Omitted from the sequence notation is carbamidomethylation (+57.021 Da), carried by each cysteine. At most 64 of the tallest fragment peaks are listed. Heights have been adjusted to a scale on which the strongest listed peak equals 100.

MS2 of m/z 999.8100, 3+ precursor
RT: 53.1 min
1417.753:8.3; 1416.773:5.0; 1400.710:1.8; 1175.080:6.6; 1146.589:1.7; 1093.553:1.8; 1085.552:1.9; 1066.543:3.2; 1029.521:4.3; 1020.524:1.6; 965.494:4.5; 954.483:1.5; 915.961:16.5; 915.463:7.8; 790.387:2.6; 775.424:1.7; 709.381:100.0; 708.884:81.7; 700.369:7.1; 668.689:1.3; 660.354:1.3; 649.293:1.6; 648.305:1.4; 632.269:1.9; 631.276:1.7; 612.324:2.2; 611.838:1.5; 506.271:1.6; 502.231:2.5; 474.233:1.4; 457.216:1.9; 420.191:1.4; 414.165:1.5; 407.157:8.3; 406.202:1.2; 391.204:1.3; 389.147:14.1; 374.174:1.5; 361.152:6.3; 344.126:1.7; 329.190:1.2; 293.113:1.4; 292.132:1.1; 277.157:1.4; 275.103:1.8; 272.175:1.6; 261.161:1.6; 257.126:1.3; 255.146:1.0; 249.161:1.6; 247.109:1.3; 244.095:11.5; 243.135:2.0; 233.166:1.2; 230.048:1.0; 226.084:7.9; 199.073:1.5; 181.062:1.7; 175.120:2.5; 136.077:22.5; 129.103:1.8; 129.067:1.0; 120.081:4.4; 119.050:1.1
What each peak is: y1 = 175.12; y2 = 272.18; y3 = 329.19; y6 = 775.42; y8 = 1066.54; y9^2+ = 611.84; y10^2+ = 660.35; y11 = 1416.77; y11^2+ = 708.88; y15^2+ = 915.96; y16^2+ = 965.49; y17^2+ = 1029.52; y18^2+ = 1093.55; y19^2+ = 1175.08; b2 = 244.10; b3 = 407.16; b5 = 649.29; y2-17 = 255.15; y11-17^2+ = 700.37; y17-18^2+ = 1020.52; b2-18 = 226.08; b3-18 = 389.15; b4-18 = 502.23; b5-18 = 631.28; b5-17 = 632.27; int(FL-28) = 233.17; int(LE) = 243.14; int(YL-28) = 249.16; int(QQ) = 257.13; int(FL) = 261.16; int(EY-18) = 275.10; int(YL) = 277.16; int(YQ) = 292.13; int(EY) = 293.11; int(NYL) = 391.20; int(YLE) = 406.20; int(YQQ) = 420.19; immonium F = 120.08; immonium Y = 136.08; y11^2+ isotope = 709.38
Peptide matches:
1. ENYLEYQQVPN(deam)SDPPRYQFLWGPR	55%
2. ENYLEYQQVPNSDPPRYQ(deam)FLWGPR	30%
Protein's organism: Homo sapiens
Precursor neutral mass: 2996.408 Da

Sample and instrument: This sample is of Homo sapiens origin. Digestion was done with trypsin. Fragmentation | HCD.